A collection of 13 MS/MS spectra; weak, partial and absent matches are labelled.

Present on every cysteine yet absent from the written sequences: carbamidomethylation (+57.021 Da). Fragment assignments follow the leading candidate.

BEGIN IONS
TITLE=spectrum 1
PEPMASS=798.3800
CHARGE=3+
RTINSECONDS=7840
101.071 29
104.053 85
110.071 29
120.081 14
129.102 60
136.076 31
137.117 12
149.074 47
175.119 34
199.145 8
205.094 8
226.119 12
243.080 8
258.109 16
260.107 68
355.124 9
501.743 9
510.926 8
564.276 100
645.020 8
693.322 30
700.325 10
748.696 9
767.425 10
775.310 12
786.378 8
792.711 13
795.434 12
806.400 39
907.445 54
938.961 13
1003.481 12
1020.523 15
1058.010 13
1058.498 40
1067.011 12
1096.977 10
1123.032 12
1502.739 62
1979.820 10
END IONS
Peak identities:
175.119  y1 +R
564.276  y4 +PYE
693.322  y5 +E
806.400  y6 +L
907.445  y7 +T
1020.523  y8 +L
1502.739  y12
938.961  y15^2 +N(deam)MK
1003.481  y16^2 +E
260.107  b2 +MQ
1058.498  y17-H2O^2
1123.032  y18-NH3^2
243.080  b2-NH3
792.711  parent-NH3^3
226.119  internal PQ
258.109  internal QE
101.071  Q immonium
104.053  M immonium
136.076  Y immonium
Putative peptide: MQQEN(deam)MKPQEQLTLEPYER (70%) or MQQENMKPQEQLTLEPYER at M+1 (20%)

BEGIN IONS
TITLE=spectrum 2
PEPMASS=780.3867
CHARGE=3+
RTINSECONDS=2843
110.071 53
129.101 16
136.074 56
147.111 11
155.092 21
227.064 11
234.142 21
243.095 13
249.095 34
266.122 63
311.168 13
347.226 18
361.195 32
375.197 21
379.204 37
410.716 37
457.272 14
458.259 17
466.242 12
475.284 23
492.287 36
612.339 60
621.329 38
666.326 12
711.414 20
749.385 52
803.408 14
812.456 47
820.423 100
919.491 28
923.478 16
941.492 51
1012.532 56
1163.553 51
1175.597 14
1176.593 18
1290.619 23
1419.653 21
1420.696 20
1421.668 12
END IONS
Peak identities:
147.111  y1 +K
234.142  y2 +S
347.226  y3 +L
475.284  y4 +Q
612.339  y5 +H
711.414  y6 +V
812.456  y7 +T
941.492  y8 +E
1012.532  y9 +A
1175.597  y10 +Y
1290.619  y11 +D
1419.653  y12 +E
266.122  b2 +HQ
379.204  b3 +I
492.287  b4 +L
621.329  b5 +E
311.168  b5^2
749.385  b6 +Q
375.197  b6^2
820.423  b7 +A
410.716  b7^2
919.491  b8 +V
1163.553  b10 +ED
129.101  y1-H2O
457.272  y4-H2O
458.259  y4-NH3
923.478  y8-H2O
249.095  b2-NH3
361.195  b3-H2O
110.071  H immonium
136.074  Y immonium
1176.593  y10 M+1
Putative peptide: HQILEQAVEDYAETVHQLSK at M+1 (90%)
Calculated monoisotopic mass: 2337.1601 Da

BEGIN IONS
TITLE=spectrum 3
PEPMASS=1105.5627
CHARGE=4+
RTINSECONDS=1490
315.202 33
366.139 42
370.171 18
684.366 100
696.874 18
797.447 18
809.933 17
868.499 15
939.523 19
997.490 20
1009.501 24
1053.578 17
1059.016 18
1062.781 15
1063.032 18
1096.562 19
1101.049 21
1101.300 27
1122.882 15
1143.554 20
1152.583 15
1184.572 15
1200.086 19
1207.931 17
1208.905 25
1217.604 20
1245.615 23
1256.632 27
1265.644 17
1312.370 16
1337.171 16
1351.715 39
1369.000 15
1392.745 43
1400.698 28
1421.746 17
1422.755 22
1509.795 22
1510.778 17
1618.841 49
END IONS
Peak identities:
315.202  y3 +PAK
684.366  y7
797.447  y8 +I
868.499  y9 +A
939.523  y10 +A
1053.578  y11 +N
1392.745  y14 +PEL
696.874  y14^2
1618.841  y16 +PE
809.933  y16^2
1062.781  y38^4
1143.554  b20^2
1200.086  b21^2 +L
1256.632  b22^2 +L
1400.698  b24^2 +CK
1009.501  b26^3 +PE
1207.931  b32^3
1245.615  b33^3 +I
1101.049  parent-NH3^4
370.171  internal PSAN
1063.032  y38^4 M+1
1101.300  parent-NH3^4 M+1
Putative peptide: AVQADGQVKECYQSHRDTIVLLCKPEPELNAAIPSANPAK at M+1 (90%)
Calculated monoisotopic mass: 4417.2159 Da

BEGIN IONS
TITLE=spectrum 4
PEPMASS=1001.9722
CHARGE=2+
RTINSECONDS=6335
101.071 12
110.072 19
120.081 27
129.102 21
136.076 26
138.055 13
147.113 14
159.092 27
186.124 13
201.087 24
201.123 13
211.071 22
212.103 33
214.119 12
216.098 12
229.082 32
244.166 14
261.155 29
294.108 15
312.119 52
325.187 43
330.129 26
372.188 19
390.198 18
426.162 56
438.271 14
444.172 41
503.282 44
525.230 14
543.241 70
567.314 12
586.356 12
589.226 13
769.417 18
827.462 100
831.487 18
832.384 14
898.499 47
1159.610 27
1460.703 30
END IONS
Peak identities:
147.113  y1 +K
261.155  y2 +N
390.198  y3 +E
503.282  y4 +L
827.462  y7 +PNI
898.499  y8 +A
1159.610  y11 +GGF
1460.703  y14 +GDE
229.082  b2 +(ac)-DA
330.129  b3 +T
444.172  b4 +N
543.241  b5 +V
129.102  y1-H2O
372.188  y3-H2O
211.071  b2-H2O
312.119  b3-H2O
426.162  b4-H2O
525.230  b5-H2O
201.087  a2
186.124  internal NV-CO
212.103  internal PN
214.119  internal NV
216.098  internal TN
325.187  internal PNI
438.271  internal PNIL
567.314  internal PNILE
120.081  F immonium
Putative peptide: (ac)-DATNVGDEGGFAPNILENK (99%)
Calculated monoisotopic mass: 2001.9280 Da

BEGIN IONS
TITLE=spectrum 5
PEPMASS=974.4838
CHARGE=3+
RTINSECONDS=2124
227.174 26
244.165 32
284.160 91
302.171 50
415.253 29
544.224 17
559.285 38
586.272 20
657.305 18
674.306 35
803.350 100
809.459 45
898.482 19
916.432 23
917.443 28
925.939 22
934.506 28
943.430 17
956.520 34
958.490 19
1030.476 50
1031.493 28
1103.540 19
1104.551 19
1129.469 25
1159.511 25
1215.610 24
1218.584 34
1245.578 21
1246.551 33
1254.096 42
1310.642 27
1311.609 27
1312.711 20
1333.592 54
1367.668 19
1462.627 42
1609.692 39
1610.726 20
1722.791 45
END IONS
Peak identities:
244.165  y2 +PK
559.285  y5 +SNN
674.306  y6 +D
803.350  y7 +E
916.432  y8 +I
1030.476  y9 +N
1159.511  y10 +E
1246.551  y11 +S
1333.592  y12 +S
1462.627  y13 +E
1609.692  y14 +F
1722.791  y15 +L
925.939  y16^2 +K
1103.540  y19^2 +LEI
1218.584  y21^2 +DD
1254.096  y22^2 +A
1310.642  y23^2 +L
302.171  b3 +STL
415.253  b4 +L
1312.711  b12
917.443  y16-NH3^2
1245.578  y22-NH3^2
284.160  b3-H2O
227.174  internal LL
Putative peptide: STLLADDLEIKLFESSENIEDSNNPK (99%)
Calculated monoisotopic mass: 2920.4189 Da

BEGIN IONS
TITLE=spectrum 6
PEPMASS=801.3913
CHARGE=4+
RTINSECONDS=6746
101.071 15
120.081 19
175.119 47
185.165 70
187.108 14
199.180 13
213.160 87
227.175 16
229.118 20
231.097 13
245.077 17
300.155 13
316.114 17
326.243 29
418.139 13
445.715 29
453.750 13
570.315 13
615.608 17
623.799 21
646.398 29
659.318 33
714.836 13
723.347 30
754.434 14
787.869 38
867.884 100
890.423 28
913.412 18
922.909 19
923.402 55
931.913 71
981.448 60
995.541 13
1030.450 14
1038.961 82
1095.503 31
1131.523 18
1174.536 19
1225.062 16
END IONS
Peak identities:
175.119  y1 +R
890.423  y7
445.715  y7^2
623.799  y10^2 +LQD
659.318  y11^2 +A
723.347  y12^2 +Q
787.869  y13^2 +E
867.884  y14^2 +C
931.913  y15^2 +Q
981.448  y16^2 +V
1038.961  y17^2 +D
1095.503  y18^2 +L
1174.536  y20^2 +SA
1225.062  y21^2 +T
213.160  b2 +VL
326.243  b3 +I
754.434  b7
714.836  y12-NH3^2
922.909  y15-H2O^2
923.402  y15-NH3^2
1030.450  y17-NH3^2
995.541  b10-H2O
185.165  a2
199.180  internal LI-CO
227.175  internal LI
229.118  internal LD
245.077  internal DE
300.155  internal ALD
316.114  internal DEA
418.139  internal QCE
101.071  Q immonium
Putative peptide: VLILDEATSALDVQCEQALQDWNSRGDR (99%)
Calculated monoisotopic mass: 3201.5361 Da

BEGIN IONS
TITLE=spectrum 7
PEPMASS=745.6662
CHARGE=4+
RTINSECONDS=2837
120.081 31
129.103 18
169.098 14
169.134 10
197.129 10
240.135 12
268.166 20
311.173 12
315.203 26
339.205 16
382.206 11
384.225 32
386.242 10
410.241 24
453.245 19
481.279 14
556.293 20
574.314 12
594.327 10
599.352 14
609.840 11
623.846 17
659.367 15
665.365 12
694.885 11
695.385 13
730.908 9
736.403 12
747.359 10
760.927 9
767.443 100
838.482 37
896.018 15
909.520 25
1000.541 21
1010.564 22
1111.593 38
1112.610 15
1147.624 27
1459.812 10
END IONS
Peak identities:
315.203  y3 +PAK
386.242  y4 +A
599.352  y7 +AAA
767.443  y9 +PA
384.225  y9^2
838.482  y10 +A
909.520  y11 +A
1010.564  y12 +T
760.927  y18^2
1000.541  b10
1147.624  b11 +F
574.314  b11^2
623.846  b12^2 +V
659.367  b13^2 +A
694.885  b14^2 +A
1459.812  b15 +A
129.103  y1-H2O
169.098  internal AP
169.134  internal PV-CO
197.129  internal PV
240.135  internal AAP
268.166  internal APV
311.173  internal AAAP
339.205  internal AAPV
382.206  internal PAAAA
410.241  internal PVAAA
453.245  internal PAAAAA
120.081  F immonium
695.385  b14^2 M+1
Putative peptide: VKAFLADPSAFVAAAPVAAATTAAPAAAAAPAK (90%)
Calculated monoisotopic mass: 2978.6229 Da

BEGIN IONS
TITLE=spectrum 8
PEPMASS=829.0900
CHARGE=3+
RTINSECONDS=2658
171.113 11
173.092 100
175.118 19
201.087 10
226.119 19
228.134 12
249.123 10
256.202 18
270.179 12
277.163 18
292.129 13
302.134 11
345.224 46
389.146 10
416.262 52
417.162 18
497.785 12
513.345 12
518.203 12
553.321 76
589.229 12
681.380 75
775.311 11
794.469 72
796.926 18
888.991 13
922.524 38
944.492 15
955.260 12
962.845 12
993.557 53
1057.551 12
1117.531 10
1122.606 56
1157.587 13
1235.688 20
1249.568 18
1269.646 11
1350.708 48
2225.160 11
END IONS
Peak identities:
175.118  y1 +R
345.224  y3 +GL
416.262  y4 +A
553.321  y5 +H
277.163  y5^2
681.380  y6 +Q
794.469  y7 +L
922.524  y8 +Q
993.557  y9 +A
1122.606  y10 +E
1235.688  y11 +I
1350.708  y12 +D
796.926  y14^2 +NK
888.991  y16^2 +AL
173.092  b2 +TA
302.134  b3 +E
417.162  b4 +D
1249.568  b11
1117.531  b10-NH3
171.113  internal GL
201.087  internal AE
228.134  internal LN
292.129  internal YQ
Putative peptide: TAEDYQALNKDIEAQLQHAGLR at M+1 (90%)
Calculated monoisotopic mass: 2483.2405 Da

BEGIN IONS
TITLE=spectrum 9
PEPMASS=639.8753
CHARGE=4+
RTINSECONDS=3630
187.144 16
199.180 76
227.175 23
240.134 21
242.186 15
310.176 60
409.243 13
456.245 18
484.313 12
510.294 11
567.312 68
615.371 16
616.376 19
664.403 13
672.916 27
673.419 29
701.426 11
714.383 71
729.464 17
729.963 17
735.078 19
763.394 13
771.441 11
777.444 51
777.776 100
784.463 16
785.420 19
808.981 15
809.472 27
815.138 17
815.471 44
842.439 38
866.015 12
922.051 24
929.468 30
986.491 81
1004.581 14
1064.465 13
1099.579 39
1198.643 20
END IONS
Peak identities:
310.176  y2 +YK
409.243  y3 +V
510.294  y4 +T
567.312  y5 +G
714.383  y6 +F
785.420  y7 +A
842.439  y8 +G
929.468  y9 +S
986.491  y10 +G
1099.579  y11 +L
1198.643  y12 +V
784.463  y15^2 +KIK
777.444  y21^3
815.138  y22^3 +L
227.175  b2 +IL
484.313  b4 +KE
729.464  b12^2
922.051  b17^2
199.180  a2
242.186  internal LK
729.963  b12^2 M+1
777.776  y21^3 M+1
815.471  y22^3 M+1
Putative peptide: ILKETEFKKIKVLGSGAFGTVYK (99%)
Calculated monoisotopic mass: 2555.4727 Da

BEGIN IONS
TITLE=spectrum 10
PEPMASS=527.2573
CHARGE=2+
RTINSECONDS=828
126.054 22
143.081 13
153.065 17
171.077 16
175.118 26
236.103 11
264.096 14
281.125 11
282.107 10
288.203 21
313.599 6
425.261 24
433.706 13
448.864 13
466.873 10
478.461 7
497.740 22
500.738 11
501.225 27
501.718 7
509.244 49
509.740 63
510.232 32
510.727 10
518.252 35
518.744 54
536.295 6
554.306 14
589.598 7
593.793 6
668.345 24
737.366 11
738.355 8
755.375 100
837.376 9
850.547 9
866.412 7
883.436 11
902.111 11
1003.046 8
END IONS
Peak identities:
175.118  y1 +R
288.203  y2 +L
425.261  y3 +H
554.306  y4 +E
668.345  y5 +N
755.375  y6 +S
883.436  y7 +Q
171.077  b1 +(ac)-Q
536.295  y4-H2O
737.366  y6-H2O
738.355  y6-NH3
866.412  y7-NH3
433.706  y7-NH3^2
281.125  b2-H2O
282.107  b2-NH3
143.081  a1
518.252  parent-H2O^2
518.744  parent-NH3^2
Putative peptide: (ac)-QQSNEHLR (99%)
Calculated monoisotopic mass: 1052.4999 Da

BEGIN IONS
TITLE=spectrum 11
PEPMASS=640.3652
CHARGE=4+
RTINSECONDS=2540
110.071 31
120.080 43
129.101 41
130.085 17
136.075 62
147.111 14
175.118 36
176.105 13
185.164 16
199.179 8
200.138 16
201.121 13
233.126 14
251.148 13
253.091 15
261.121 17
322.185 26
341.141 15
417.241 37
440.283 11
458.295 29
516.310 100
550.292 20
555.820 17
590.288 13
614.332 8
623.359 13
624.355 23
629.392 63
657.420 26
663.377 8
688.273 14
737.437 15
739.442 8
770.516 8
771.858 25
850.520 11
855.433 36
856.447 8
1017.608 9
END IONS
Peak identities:
147.111  y1 +K
458.295  y4 +PTI
657.420  y6 +AK
770.516  y7 +L
322.185  b3 +IAH
550.292  b5 +LD
663.377  b6 +L
129.101  y1-H2O
130.085  y1-NH3
440.283  y4-H2O
614.332  b11-NH3^2
341.141  internal PEN
110.071  H immonium
Putative peptide: IAHLDLKPENILVDESLAKPTIK at M+1 (90%)
Calculated monoisotopic mass: 2556.4527 Da

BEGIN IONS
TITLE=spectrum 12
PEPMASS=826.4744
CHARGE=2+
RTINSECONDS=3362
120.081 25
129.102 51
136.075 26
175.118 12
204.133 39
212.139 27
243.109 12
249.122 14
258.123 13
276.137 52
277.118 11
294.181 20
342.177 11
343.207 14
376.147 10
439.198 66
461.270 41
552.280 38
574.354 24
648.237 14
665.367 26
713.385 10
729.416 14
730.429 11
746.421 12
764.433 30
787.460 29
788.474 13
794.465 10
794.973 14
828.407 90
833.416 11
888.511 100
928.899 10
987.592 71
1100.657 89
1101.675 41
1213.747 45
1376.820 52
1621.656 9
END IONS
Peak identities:
204.133  y2 +GK
461.270  y5 +SGI
574.354  y6 +I
787.460  y9 +GGV
888.511  y10 +T
987.592  y11 +V
1100.657  y12 +L
1213.747  y13 +I
1376.820  y14 +Y
276.137  b2 +M(ox)K
439.198  b3 +Y
552.280  b4 +I
665.367  b5 +L
764.433  b6 +V
129.102  y1-H2O
212.139  b2-CH4SO
258.123  b2-H2O
746.421  b6-H2O
136.075  Y immonium
Putative peptide: M(ox)KYILVTGGVISGIGK (99%)
Calculated monoisotopic mass: 1650.9379 Da

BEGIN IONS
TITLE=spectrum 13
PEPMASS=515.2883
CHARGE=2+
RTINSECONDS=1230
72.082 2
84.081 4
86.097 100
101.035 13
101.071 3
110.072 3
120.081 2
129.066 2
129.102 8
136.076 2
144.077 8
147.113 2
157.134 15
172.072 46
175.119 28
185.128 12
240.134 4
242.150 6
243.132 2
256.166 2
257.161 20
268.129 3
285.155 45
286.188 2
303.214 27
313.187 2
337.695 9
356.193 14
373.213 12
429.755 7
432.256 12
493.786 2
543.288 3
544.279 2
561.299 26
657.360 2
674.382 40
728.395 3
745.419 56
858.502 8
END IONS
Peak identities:
175.119  y1 +R
303.214  y2 +K
432.256  y3 +E
561.299  y4 +E
674.382  y5 +L
337.695  y5^2
745.419  y6 +A
373.213  y6^2
858.502  y7 +L
429.755  y7^2
101.035  b1 +(carb)-G
172.072  b2 +A
285.155  b3 +L
356.193  b4 +A
286.188  y2-NH3
543.288  y4-H2O
657.360  y5-NH3
728.395  y6-NH3
144.077  a2
257.161  a3
157.134  internal AL-CO
185.128  internal AL
243.132  internal LE
256.166  internal ALA
84.081  K-NH3 immonium
86.097  L/I immonium
Putative peptide: (carb)-GALALEEKR (99%)
Calculated monoisotopic mass: 1028.5615 Da

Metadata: Sample source (organism): Homo sapiens. The proteins underwent trypsin digestion. Fragmentation type: HCD.